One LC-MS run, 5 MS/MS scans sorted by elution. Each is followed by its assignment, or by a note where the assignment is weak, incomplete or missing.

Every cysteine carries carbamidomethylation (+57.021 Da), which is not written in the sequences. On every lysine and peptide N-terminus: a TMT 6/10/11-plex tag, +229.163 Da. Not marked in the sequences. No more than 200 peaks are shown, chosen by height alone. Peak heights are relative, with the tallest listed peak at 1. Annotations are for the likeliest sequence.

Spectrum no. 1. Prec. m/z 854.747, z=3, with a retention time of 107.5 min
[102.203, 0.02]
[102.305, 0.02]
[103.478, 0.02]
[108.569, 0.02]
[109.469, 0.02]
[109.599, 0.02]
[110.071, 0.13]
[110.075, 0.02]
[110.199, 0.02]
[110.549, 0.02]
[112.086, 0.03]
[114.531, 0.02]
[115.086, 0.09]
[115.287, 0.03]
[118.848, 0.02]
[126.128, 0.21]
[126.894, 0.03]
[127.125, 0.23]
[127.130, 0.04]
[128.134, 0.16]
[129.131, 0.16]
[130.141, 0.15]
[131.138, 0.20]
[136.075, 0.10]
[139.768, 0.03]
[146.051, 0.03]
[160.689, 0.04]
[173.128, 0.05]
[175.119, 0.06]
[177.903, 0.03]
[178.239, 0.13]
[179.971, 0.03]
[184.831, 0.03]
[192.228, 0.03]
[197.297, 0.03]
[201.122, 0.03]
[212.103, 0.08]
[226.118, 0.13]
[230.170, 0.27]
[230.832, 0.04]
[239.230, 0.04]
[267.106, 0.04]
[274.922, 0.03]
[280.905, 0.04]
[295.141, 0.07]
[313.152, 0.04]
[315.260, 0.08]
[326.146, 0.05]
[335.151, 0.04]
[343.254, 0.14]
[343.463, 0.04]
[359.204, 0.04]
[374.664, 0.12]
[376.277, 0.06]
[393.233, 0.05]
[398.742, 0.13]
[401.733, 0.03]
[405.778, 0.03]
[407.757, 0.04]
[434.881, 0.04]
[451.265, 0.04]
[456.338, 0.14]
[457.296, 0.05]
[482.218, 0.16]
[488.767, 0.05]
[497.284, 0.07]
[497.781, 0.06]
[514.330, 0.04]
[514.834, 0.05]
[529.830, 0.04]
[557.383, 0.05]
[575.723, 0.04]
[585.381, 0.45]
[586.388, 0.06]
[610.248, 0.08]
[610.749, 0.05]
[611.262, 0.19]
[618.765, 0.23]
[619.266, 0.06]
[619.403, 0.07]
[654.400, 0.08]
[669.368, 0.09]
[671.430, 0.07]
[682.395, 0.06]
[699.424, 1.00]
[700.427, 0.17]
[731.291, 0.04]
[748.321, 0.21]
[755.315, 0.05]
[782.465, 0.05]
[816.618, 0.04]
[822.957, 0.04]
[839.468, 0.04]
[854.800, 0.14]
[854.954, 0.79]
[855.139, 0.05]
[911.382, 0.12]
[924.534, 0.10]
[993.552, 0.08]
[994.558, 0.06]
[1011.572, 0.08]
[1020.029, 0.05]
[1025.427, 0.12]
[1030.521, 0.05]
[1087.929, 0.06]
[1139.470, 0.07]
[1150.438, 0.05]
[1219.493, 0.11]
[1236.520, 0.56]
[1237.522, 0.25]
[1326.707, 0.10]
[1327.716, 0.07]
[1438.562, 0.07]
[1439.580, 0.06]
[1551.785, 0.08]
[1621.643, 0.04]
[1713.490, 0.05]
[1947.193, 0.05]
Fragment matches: 110.071 H immonium; 112.086 R-NH3 immonium; 126.128 tag reporter; 127.125 tag reporter; 127.130 tag reporter; 128.134 tag reporter; 129.131 tag reporter; 130.141 tag reporter; 131.138 tag reporter; 136.075 Y immonium; 173.128 int(SL-CO); 175.119 y1; 201.122 int(SL); 212.103 int(NP); 226.118 int(PQ); 230.170 intact tag; 295.141 int(PQS-H2O); 313.152 int(PQS); 315.260 a1; 326.146 int(PNN); 335.151 y2; 343.254 b1; 374.664 y5++; 456.338 b2; 482.218 y3; 557.383 a3; 585.381 b3; 586.388 b3 M+1; 610.248 y9-NH3++; 610.749 y9-NH3++ M+1; 611.262 y4; 618.765 y9++; 619.266 y9++ M+1; 671.430 a4; 682.395 b4-NH3; 699.424 b4; 700.427 b4 M+1; 731.291 y5-NH3; 748.321 y5; 755.315 int(PNNYHE); 911.382 y6; 924.534 b6; 993.552 b7-H2O; 994.558 b7-H2O M+1; 1011.572 b7; 1025.427 y7; 1139.470 y8; 1219.493 y9-NH3; 1236.520 y9; 1237.522 y9 M+1; 1326.707 b10; 1327.716 b10 M+1
Best hit: ILENPQSLSDPNNYHEFCR (confidence 99%)
Matched intensity: 66% | Bonds covered: 15 of 18 | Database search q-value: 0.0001 | Taxon: Felis catus | Order taken from the database: P5-Q6, L8-D10

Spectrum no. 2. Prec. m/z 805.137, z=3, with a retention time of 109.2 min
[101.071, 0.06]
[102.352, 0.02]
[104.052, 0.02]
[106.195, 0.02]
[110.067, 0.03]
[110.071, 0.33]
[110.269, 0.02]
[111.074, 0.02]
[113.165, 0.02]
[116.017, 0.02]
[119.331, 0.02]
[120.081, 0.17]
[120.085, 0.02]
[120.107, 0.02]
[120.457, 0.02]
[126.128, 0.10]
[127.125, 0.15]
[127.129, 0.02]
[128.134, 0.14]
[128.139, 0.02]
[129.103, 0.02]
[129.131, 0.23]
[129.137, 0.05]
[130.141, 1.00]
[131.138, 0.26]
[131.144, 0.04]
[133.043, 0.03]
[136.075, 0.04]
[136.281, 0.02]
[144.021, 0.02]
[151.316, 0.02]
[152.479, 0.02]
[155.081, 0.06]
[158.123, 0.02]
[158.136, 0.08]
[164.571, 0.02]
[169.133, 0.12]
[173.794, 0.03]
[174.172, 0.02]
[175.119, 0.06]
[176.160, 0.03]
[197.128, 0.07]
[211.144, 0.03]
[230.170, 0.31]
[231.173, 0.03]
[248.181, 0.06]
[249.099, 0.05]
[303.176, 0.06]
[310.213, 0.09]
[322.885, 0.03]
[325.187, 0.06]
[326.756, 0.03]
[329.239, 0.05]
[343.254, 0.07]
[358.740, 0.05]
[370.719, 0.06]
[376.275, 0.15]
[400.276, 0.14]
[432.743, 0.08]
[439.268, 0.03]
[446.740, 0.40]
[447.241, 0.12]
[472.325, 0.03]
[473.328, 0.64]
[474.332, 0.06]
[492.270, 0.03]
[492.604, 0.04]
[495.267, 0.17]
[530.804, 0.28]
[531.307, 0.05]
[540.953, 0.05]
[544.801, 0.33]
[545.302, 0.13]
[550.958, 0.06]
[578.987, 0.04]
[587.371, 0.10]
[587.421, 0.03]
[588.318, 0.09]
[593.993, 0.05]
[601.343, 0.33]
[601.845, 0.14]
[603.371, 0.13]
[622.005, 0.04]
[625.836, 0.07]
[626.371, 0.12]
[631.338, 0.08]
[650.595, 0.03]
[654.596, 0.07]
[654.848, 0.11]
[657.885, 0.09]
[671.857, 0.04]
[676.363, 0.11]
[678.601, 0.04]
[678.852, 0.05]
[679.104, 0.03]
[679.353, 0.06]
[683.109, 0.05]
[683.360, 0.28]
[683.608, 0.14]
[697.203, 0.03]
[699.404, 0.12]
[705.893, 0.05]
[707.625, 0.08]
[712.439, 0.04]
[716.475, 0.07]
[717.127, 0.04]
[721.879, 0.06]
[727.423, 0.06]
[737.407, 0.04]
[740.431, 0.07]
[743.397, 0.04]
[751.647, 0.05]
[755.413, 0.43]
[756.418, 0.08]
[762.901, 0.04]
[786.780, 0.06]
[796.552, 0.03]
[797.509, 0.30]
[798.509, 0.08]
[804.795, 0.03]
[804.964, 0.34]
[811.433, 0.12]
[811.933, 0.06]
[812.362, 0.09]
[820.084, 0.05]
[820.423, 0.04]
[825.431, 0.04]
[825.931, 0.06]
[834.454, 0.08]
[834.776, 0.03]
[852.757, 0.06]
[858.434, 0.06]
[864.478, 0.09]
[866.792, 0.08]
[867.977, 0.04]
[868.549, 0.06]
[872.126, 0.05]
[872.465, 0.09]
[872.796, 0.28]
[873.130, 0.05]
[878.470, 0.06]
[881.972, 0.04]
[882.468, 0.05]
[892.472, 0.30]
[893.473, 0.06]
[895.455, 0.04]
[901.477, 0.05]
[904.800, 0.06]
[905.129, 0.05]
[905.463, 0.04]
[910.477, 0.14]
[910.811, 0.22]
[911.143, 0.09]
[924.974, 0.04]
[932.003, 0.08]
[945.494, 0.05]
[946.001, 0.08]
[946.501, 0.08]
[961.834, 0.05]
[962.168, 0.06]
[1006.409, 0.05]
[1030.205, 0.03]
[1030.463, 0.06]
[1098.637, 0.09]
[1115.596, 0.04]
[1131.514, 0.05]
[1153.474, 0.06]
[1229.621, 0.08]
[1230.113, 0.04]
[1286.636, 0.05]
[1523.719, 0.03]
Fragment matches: none made
Best hit: unidentified

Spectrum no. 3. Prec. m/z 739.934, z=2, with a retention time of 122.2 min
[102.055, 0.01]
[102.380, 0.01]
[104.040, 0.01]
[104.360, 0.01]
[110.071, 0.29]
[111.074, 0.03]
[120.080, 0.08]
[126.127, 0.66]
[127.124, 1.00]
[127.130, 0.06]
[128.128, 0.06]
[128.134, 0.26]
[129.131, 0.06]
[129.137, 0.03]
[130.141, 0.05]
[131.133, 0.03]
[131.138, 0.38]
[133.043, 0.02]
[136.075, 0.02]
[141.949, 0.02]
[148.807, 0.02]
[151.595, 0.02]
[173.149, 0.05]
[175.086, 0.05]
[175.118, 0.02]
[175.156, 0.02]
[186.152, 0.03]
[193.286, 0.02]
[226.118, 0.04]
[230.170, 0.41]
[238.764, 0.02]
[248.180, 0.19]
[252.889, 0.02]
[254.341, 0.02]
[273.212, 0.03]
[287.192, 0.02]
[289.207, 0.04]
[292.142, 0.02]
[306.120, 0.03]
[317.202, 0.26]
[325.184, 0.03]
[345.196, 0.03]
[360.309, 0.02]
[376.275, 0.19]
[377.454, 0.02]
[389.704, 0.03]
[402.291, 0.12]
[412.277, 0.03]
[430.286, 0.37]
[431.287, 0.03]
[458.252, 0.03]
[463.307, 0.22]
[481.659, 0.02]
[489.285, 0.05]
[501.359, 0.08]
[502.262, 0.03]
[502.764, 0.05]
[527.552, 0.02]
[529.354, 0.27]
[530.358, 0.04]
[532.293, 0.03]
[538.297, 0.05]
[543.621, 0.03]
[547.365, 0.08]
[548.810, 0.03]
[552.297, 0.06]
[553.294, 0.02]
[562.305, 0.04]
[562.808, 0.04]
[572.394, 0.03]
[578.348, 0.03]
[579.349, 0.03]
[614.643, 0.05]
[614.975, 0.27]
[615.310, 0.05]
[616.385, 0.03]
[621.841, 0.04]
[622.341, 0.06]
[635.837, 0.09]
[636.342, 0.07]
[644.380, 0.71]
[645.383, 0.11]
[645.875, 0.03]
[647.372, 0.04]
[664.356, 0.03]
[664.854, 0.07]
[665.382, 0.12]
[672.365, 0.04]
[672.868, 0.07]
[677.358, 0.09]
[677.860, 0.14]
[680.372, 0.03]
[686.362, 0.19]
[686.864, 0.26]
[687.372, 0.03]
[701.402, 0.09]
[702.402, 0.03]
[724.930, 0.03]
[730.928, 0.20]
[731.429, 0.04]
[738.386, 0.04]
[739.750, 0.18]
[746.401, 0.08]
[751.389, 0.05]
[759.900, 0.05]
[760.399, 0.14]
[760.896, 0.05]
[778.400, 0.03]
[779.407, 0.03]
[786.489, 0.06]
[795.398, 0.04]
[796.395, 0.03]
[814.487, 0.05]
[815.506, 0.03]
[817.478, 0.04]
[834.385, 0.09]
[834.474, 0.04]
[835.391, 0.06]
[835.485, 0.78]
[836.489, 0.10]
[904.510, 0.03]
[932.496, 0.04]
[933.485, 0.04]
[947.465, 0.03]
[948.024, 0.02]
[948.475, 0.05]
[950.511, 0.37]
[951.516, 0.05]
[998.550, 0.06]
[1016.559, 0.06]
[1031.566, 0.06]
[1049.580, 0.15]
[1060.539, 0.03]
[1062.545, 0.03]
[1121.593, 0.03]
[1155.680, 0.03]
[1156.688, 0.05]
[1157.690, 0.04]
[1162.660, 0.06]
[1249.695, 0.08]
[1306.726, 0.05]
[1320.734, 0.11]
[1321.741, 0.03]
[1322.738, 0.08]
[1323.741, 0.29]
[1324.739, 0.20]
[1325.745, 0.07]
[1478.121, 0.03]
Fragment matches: none made
Best hit: not identified

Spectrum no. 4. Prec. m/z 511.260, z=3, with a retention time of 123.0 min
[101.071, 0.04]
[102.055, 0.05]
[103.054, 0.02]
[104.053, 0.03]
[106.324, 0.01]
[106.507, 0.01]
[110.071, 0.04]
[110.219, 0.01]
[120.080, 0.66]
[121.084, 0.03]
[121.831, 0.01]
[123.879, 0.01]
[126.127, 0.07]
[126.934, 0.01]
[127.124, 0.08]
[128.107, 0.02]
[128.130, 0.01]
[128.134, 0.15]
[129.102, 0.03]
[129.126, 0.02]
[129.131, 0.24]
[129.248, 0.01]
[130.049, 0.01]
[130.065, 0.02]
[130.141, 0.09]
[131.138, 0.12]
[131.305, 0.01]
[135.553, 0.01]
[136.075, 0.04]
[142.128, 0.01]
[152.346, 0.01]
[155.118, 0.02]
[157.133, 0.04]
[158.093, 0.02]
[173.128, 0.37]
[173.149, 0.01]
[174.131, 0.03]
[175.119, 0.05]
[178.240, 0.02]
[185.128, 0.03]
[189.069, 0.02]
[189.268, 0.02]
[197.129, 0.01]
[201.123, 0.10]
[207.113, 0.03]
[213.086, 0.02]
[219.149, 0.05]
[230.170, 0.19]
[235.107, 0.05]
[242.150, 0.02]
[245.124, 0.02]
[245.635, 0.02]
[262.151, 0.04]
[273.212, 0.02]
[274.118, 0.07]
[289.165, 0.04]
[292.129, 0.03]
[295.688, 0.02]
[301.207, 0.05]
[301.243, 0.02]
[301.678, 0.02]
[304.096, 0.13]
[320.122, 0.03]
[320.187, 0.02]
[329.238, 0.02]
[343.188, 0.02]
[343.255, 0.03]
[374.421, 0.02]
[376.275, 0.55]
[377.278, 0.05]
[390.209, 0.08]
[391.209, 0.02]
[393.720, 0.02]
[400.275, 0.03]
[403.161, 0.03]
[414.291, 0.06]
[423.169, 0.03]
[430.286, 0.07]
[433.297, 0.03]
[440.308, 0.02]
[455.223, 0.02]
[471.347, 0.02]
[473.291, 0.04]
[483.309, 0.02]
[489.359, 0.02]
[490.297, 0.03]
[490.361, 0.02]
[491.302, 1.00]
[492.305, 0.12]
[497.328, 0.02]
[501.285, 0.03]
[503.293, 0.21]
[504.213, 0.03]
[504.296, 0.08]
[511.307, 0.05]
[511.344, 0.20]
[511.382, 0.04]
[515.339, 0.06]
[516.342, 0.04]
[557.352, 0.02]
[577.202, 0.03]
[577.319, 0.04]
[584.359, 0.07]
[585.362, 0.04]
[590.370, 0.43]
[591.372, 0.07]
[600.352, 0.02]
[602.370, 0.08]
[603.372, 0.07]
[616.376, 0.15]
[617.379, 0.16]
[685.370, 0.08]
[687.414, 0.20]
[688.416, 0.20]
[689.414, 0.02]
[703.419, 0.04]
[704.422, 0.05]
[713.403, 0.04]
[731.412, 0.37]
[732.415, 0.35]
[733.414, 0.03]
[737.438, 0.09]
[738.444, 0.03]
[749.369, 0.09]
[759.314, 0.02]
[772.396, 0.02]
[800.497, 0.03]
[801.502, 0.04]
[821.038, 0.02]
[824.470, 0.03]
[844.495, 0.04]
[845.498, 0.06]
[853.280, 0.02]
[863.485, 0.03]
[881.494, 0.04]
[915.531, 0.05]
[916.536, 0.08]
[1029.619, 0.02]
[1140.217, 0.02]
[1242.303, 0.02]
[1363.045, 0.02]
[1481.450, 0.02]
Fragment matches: none made
Best hit: no peptide assigned
A peptide near this m/z would explain some peaks: ALTSEIALLQSR (3+, m/z 510.97): 175.119 y1; 262.151 y2; 390.209 y3; 414.291 b2; 503.293 y4; 515.339 b3; 602.370 b4; 616.376 y5; 687.414 y6; 731.412 b5; 800.497 y7; 844.495 b6; 915.531 b7

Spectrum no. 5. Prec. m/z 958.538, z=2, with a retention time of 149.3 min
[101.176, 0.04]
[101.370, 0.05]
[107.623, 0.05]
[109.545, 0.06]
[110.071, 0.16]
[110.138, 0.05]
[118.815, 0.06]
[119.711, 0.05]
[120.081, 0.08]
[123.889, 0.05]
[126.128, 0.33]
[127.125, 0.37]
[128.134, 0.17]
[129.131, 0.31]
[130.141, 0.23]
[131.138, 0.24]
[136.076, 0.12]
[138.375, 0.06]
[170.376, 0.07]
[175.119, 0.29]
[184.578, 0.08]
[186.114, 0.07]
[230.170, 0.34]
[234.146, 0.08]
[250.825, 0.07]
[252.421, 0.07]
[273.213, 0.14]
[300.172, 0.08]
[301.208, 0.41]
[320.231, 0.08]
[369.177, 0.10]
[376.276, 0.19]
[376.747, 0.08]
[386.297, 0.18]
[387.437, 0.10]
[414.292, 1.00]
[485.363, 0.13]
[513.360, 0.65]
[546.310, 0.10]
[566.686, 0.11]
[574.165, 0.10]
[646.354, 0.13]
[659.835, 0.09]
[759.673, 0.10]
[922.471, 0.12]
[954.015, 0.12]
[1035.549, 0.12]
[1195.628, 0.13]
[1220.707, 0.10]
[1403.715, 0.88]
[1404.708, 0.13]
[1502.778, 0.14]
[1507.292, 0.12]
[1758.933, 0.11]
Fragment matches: 120.081 F immonium; 126.128 tag reporter; 127.125 tag reporter; 128.134 tag reporter; 129.131 tag reporter; 130.141 tag reporter; 131.138 tag reporter; 175.119 y1; 230.170 intact tag; 273.213 a1; 301.208 b1; 369.177 int(PAAE); 386.297 a2; 414.292 b2; 485.363 a3; 513.360 b3; 646.354 y6; 922.471 y8; 1035.549 y9; 1403.715 y13; 1404.708 y13 M+1; 1502.778 y14
Best hit: ALVPAAELFESGVIDR (confidence 90%)
Matched intensity: 70% | Bonds covered: 7 of 15 | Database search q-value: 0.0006 | Taxon: Felis catus | Order taken from the database: P4-E7, F9-E10, S11-D15

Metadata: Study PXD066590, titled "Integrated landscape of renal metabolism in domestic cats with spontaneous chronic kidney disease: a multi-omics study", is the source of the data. The sample comes from Felis catus. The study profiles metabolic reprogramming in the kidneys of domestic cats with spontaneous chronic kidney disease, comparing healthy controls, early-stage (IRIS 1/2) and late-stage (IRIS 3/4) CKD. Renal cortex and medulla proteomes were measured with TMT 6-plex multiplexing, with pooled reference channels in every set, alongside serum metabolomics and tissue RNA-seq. Sample details: material: kidney medulla. The sample was digested using trypsin. Tandem mass spectra were obtained on Orbitrap Fusion Lumos.